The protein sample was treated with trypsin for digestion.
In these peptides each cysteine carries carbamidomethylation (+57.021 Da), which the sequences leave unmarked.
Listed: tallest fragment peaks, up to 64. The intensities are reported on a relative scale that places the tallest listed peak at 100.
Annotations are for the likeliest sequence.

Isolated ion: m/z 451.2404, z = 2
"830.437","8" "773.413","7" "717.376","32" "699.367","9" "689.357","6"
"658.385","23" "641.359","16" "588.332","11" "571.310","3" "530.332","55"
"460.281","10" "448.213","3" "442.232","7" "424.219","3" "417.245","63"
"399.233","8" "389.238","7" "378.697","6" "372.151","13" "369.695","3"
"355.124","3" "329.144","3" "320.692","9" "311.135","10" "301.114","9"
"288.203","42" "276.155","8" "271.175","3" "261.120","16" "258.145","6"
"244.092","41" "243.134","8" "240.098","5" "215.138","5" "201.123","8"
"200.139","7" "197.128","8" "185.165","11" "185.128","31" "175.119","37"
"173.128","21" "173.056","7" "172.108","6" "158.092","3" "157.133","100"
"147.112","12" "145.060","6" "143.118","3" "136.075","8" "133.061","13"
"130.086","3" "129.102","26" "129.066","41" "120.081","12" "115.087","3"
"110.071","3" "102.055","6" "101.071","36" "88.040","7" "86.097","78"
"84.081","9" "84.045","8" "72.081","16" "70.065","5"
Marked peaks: 84.05 (imm(E-18)) | 86.10 (imm(L/I)) | 88.04 (imm(D)) | 101.07 (a2) | 102.06 (imm(E)) | 129.07 (b2) | 145.06 (int. GD-28) | 158.09 (y1-17) | 173.06 (int. GD) | 175.12 (y1) | 215.14 (int. IE-28) | 243.13 (int. IE) | 244.09 (b3) | 271.18 (y2-17) | 288.20 (y2) | 301.11 (int. GDQ) | 320.69 (y5-18(2+)) | 355.12 (b4-17) | 372.15 (b4) | 378.70 (y6-17(2+)) | 399.23 (y3-18) | 417.25 (y3) | 442.23 (precursor-18(2+)) | 530.33 (y4) | 641.36 (y5-17) | 658.39 (y5) | 773.41 (y6) | 830.44 (y7)
Hits:
- AGDQIEIR (99%)
Modifications: none | Chemical formula: C37H64N12O14 | Monoisotopic mass: 900.4665 Da | Error: -0.3 ppm | Explained intensity: 56% | Cleavages seen: 7 of 7 | Observed mass: 900.466 Da | Order taken from the database: none